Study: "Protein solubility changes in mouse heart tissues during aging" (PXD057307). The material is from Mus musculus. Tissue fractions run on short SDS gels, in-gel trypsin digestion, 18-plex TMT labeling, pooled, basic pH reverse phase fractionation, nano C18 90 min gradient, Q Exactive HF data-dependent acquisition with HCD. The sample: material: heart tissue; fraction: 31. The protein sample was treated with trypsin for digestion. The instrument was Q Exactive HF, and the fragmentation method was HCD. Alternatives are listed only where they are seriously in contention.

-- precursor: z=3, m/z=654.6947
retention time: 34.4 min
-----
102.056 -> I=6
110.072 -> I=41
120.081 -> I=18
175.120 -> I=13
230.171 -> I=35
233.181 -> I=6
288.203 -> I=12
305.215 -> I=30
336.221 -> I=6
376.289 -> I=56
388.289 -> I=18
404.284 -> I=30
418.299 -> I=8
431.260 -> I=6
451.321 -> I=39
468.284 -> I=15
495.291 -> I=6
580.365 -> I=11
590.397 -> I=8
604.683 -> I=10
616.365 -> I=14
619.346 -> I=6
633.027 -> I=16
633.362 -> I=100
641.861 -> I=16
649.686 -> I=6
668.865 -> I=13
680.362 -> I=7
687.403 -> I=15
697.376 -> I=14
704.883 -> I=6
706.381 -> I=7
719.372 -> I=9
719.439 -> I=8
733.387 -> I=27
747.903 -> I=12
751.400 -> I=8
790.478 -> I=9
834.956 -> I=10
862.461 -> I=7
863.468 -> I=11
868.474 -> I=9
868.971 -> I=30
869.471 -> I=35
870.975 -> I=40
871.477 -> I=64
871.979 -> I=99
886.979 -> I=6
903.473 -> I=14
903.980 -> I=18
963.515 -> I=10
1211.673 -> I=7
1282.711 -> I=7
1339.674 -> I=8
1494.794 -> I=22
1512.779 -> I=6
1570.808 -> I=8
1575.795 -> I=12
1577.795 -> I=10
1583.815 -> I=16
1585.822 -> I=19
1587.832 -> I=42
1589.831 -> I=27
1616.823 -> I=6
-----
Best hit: [TMTpro]-VM[Oxidation]EAFEQAERK[TMTpro] [near certain, 99%]
Chemical formula: C73[13C]14H142N18[15N]4O26S; Monoisotopic mass: 1961.0537 Da; Share of listed intensity explained: 39%; Cleavages seen: 6 of 10; Protein match: 2-oxoisovalerate dehydrogenase subunit alpha, mitochondrial (Bckdha, P50136); Taxon: Mus musculus; Neutral mass: 1961.062 Da; Order not fixed by the main ion series: F5-E6, Q7-R10
Ion assignments: E immonium = 102.06 | F immonium = 120.08 | tag ion = 305.22 | a1 = 376.29 | b1 = 404.28 | y1 = 451.32 | y5^2 = 468.28 | y2-NH3 = 590.40 | b3-CH4SO = 616.37 | p-CH4SO^3 = 633.36 | y8^2 = 641.86 | b3 = 680.36 | b4-CH4SO = 687.40 | y9-H2O^2 = 697.38 | y9^2 = 706.38 | y3-NH3 = 719.44 | b4-H2O = 733.39 | b4 = 751.40 | y4-NH3 = 790.48 | b6-CH4SO = 963.52 | y7 = 1211.67 | y8 = 1282.71 | y10-CH4SO = 1494.79